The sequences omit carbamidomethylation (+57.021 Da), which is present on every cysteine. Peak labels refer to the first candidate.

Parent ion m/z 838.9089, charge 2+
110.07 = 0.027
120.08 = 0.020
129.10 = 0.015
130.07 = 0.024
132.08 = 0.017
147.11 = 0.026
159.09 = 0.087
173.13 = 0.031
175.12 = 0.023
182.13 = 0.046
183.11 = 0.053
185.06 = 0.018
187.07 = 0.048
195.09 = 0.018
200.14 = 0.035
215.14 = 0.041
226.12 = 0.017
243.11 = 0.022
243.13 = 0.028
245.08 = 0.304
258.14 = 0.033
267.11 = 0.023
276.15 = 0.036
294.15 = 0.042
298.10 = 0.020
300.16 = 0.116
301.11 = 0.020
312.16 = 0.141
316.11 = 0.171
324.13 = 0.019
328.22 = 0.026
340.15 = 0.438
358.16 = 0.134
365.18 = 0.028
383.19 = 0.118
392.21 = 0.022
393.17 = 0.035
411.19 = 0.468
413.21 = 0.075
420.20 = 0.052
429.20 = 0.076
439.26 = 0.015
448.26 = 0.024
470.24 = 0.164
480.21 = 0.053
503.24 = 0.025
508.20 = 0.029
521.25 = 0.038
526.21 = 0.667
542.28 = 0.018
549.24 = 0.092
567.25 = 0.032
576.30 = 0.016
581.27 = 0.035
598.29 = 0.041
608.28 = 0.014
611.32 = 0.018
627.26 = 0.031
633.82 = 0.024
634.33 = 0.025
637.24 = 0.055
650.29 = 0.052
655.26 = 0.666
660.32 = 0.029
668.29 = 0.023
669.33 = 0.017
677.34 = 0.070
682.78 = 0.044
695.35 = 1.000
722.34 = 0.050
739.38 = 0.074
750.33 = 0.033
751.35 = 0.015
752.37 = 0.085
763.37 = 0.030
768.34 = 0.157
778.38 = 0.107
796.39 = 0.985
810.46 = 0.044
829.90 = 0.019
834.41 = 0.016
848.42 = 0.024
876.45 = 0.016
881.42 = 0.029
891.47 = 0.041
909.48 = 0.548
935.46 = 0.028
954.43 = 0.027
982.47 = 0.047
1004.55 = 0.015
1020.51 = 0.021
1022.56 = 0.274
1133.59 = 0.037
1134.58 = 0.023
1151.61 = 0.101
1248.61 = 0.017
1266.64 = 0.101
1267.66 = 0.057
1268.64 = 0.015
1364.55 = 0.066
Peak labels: 147.11 (y1), 276.15 (y2), 413.21 (y3), 470.24 (y4), 598.29 (y5), 695.35 (y6), 796.39 (y7), 909.48 (y8), 1022.56 (y9), 1151.61 (y10), 576.30 (y10(2+)), 1266.64 (y11), 633.82 (y11(2+)), 669.33 (y12(2+)), 340.15 (b3), 411.19 (b4), 526.21 (b5), 655.26 (b6), 768.34 (b7), 881.42 (b8), 982.47 (b9), 129.10 (y1-H2O), 258.14 (y2-H2O), 581.27 (y5-NH3), 677.34 (y6-H2O), 778.38 (y7-H2O), 891.47 (y8-H2O), 1004.55 (y9-H2O), 1133.59 (y10-H2O), 1134.58 (y10-NH3), 1248.61 (y11-H2O), 393.17 (b4-H2O), 508.20 (b5-H2O), 637.24 (b6-H2O), 750.33 (b7-H2O), 312.16 (a3), 383.19 (a4), 627.26 (a6), 829.90 (prec-H2O(2+)), 187.07 (int AD), 195.09 (int GH), 215.14 (int IT), 226.12 (int PQ), 243.13 (int EL), 245.08 (int DE), 267.11 (int HE), 298.10 (int ADE-H2O), 300.16 (int DLA), 316.11 (int ADE), 324.13 (int GHE), 328.22 (int LIT), 358.16 (int DEL), 420.20 (int PQGH), 429.20 (int LADE), 549.24 (int PQGHE), 110.07 (immonium H), 634.33 (y11(2+)+i)
First choice: [-17.0265]-QDLADELITPQGHEK [99%]
Chemical formula: C72H113N19O27 | Calculated monoisotopic mass: 1675.8053 Da | Precursor error: -1.2 ppm | Share of listed intensity explained: 85% | Bond coverage: 12 of 14 | Source protein: N-acetylglucosamine-1-phosphotransferase subunit gamma (GNPTG, Q9UJJ9) | Order not fixed by the main ion series: Q1-L3

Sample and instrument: Sample organism: Homo sapiens. Method used for fragmentation: HCD.